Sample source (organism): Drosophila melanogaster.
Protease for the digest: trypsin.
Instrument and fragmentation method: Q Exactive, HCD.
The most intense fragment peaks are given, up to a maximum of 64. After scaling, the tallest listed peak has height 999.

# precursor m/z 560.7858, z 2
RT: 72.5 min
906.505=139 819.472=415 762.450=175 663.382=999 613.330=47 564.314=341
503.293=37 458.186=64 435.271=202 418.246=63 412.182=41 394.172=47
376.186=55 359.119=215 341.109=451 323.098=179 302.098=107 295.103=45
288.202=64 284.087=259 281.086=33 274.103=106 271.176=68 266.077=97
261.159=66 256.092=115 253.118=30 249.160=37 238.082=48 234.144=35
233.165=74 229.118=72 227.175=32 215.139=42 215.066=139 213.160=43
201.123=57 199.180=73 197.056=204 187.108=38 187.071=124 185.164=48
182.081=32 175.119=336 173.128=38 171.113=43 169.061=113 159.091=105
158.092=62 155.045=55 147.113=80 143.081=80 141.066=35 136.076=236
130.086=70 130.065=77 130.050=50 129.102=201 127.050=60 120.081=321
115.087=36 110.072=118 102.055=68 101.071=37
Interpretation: (ac)-DGSGVVEFLR (90%)
Elemental formula: C49H77N13O17 | Precursor mass error: +0.9 ppm | Cleavages seen: 8 of 9 | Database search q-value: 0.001 | Protein: LD40489p (SF2, Q9V3W7) | Measured neutral mass: 1119.557 Da
Matched peaks: 175.119 -> y1; 288.202 -> y2; 435.271 -> y3; 564.314 -> y4; 663.382 -> y5; 762.450 -> y6; 819.472 -> y7; 906.505 -> y8; 215.066 -> b2; 302.098 -> b3; 359.119 -> b4; 458.186 -> b5; 158.092 -> y1-NH3; 271.176 -> y2-NH3; 418.246 -> y3-NH3; 197.056 -> b2-H2O; 284.087 -> b3-H2O; 341.109 -> b4-H2O; 130.050 -> a1; 187.071 -> a2; 274.103 -> a3; 201.123 -> VE-CO internal; 229.118 -> VE internal; 233.165 -> FL-CO internal; 261.159 -> FL internal; 376.186 -> VEF internal; 102.055 -> immonium E; 120.081 -> immonium F